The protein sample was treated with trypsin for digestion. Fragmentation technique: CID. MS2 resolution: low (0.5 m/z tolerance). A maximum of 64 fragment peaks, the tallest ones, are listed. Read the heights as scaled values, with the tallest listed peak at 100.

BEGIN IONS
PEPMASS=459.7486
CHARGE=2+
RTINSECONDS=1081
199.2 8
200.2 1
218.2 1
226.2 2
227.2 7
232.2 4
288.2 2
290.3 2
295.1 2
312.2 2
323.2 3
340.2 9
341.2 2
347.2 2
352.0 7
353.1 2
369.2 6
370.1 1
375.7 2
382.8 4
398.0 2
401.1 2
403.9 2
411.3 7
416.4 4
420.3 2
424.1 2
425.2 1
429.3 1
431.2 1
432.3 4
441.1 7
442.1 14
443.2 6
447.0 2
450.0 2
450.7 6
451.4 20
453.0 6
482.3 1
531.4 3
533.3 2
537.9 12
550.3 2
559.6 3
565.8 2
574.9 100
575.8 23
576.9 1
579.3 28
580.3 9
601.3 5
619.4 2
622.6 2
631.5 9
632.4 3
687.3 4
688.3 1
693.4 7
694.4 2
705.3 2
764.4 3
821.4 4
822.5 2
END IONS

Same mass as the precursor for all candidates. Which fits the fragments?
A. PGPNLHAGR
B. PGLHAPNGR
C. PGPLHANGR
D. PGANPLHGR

Answer: D

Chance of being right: 99%
Labelled peaks:
- b3, 226.2
- y2, 232.2
- y5²⁺, 290.3
- b4-NH3, 323.2
- b4, 340.2
- y3, 369.2
- y3 isotope, 370.1
- y7²⁺, 382.8
- y8²⁺, 411.3
- y5, 579.3
- y5 isotope, 580.3
- b7, 687.3
- b7 isotope, 688.3
- y6, 693.4
- y6 isotope, 694.4
- y7, 764.4
- y8, 821.4
- y8 isotope, 822.5